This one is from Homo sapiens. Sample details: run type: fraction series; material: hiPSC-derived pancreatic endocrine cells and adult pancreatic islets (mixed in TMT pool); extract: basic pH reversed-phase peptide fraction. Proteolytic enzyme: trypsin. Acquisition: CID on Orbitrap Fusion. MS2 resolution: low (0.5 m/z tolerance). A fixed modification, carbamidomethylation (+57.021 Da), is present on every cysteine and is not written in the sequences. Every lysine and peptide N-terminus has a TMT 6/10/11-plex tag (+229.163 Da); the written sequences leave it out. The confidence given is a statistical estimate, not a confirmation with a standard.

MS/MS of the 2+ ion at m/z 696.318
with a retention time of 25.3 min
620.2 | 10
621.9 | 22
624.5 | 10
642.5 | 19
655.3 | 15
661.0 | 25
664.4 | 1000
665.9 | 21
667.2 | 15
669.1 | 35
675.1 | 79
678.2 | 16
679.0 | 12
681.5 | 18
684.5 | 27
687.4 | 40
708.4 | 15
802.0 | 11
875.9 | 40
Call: YWECM(ox)TTR (60%)
Measured neutral mass: 1390.621 Da
Assignments: precursor-H2O^2+ at 687.4